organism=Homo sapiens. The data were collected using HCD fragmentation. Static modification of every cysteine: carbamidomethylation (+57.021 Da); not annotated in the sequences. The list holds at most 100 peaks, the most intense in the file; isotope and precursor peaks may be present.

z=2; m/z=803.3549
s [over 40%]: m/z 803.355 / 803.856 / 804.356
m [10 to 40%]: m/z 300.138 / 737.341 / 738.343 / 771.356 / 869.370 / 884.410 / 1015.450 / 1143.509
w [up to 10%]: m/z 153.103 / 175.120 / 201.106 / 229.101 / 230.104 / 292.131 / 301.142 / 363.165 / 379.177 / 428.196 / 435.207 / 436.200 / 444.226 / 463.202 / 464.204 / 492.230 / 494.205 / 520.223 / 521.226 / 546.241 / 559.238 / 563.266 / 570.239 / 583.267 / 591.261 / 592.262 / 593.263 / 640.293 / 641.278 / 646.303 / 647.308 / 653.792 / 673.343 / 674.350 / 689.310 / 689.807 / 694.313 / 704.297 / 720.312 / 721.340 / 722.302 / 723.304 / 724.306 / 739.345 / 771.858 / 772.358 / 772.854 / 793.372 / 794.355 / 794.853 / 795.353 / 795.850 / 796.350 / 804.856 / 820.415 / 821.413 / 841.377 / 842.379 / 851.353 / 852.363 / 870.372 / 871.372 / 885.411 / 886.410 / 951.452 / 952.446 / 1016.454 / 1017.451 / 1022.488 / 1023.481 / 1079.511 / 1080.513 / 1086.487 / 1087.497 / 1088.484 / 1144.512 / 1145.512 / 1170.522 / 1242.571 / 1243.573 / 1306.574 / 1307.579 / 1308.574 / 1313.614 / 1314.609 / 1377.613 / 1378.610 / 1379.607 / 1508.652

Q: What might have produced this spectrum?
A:
  PMAYGAMFPGFGGM(ox)R (0.99)

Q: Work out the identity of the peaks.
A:
175.120 y1
379.177 y3
436.200 y4
583.267 y5
640.293 y6
737.341 y7
884.410 y8
1015.450 y9
1086.487 y10
1143.509 y11
1306.574 y12
653.792 y12++
1377.613 y13
689.310 y13++
1508.652 y14
229.101 b2
300.138 b3
463.202 b4
520.223 b5
591.261 b6
722.302 b7
869.370 b8
1170.522 b11
673.343 y7-CH4SO
720.312 y7-NH3
820.415 y8-CH4SO
951.452 y9-CH4SO
1022.488 y10-CH4SO
1079.511 y11-CH4SO
1242.571 y12-CH4SO
1313.614 y13-CH4SO
704.297 b7-H2O
851.353 b8-H2O
201.106 a2
435.207 a4
492.230 a5
563.266 a6
841.377 a8
771.356 parent-CH4SO++
794.355 parent-H2O++
803.355 parent++
292.131 internal-AYG
363.165 internal-AYGA
230.104 b2 M+1
301.142 b3 M+1
464.204 b4 M+1
521.226 b5 M+1
592.262 b6 M+1
593.263 b6 M+2
674.350 y7-CH4SO M+1
689.807 y13++ M+1
723.304 b7 M+1
724.306 b7 M+2
738.343 y7 M+1
739.345 y7 M+2
771.858 parent-CH4SO++ M+1
772.358 parent-CH4SO++ M+2
772.854 parent-CH4SO++ M+3
794.853 parent-H2O++ M+1
795.353 parent-H2O++ M+2
795.850 parent-H2O++ M+3
803.856 parent++ M+1
804.356 parent++ M+2
804.856 parent++ M+3
821.413 y8-CH4SO M+1
842.379 a8 M+1
852.363 b8-H2O M+1
870.372 b8 M+1
871.372 b8 M+2
885.411 y8 M+1
886.410 y8 M+2
1016.454 y9 M+1
1017.451 y9 M+2
1080.513 y11-CH4SO M+1
1087.497 y10 M+1
1144.512 y11 M+1
1145.512 y11 M+2
1243.573 y12-CH4SO M+1
1307.579 y12 M+1
1308.574 y12 M+2
1314.609 y13-CH4SO M+1
1378.610 y13 M+1
1379.607 y13 M+2

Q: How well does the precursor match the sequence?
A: Expected m/z 803.3542; deviation +0.9 ppm.

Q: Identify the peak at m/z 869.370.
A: That peak, m/z 869.370, is b8: the first 8 residues (PMAYGAMF), charge 1+.